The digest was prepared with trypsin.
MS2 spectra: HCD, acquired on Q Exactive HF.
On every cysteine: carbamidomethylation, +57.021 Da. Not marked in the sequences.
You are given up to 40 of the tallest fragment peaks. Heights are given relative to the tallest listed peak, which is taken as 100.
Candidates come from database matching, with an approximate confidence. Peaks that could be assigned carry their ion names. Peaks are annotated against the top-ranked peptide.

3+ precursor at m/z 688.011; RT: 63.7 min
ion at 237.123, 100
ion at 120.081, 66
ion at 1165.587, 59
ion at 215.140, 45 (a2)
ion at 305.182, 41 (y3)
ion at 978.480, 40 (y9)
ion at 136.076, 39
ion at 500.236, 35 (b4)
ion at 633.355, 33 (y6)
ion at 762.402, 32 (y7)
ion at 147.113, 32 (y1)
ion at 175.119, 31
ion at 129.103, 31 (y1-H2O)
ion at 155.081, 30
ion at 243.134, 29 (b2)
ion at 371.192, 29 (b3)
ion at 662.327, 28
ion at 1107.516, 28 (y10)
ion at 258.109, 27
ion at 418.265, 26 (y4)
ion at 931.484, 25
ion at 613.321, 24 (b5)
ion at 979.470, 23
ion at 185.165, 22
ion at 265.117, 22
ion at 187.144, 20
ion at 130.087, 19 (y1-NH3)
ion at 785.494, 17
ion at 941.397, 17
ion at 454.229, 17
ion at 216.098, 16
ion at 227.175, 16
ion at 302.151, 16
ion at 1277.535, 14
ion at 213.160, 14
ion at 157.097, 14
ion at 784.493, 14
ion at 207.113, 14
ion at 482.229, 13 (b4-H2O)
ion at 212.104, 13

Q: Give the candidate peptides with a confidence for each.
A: LEQEIQTLESEESQISAK (99%)

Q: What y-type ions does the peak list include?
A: y1, y3, y4, y6, y7, y9 and y10.

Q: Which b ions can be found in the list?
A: b2, b3, b4 and b5.